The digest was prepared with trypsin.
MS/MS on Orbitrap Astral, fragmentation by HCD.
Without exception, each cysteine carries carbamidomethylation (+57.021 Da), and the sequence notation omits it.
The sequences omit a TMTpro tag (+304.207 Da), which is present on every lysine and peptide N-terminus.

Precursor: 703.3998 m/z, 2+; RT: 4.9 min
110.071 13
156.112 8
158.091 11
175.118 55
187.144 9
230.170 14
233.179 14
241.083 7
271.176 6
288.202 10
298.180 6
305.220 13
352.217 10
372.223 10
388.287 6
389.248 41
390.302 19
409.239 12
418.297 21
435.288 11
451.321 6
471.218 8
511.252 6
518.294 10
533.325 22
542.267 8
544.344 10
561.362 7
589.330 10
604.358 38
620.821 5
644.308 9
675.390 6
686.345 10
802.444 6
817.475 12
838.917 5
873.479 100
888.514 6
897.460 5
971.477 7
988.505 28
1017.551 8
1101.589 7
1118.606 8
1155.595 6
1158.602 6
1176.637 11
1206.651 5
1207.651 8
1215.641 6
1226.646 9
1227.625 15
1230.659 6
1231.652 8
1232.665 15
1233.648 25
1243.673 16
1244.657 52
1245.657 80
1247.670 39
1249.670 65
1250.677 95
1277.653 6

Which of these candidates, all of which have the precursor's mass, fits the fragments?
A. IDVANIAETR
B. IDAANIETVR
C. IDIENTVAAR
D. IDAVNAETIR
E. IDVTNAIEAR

Answer: D

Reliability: confident
Annotation:
* 175.12 = y1
* 288.20 = y2
* 389.25 = y3
* 518.29 = y4
* 589.33 = y5
* 802.44 = y7
* 873.48 = y8
* 988.51 = y9
* 418.30 = b1
* 533.33 = b2
* 604.36 = b3
* 817.48 = b5
* 888.51 = b6
* 1017.55 = b7
* 1118.61 = b8
* 158.09 = y1-NH3
* 271.18 = y2-NH3
* 372.22 = y3-NH3
* 686.35 = y6-NH3
* 971.48 = y9-NH3
* 1101.59 = b8-NH3
* 390.30 = a1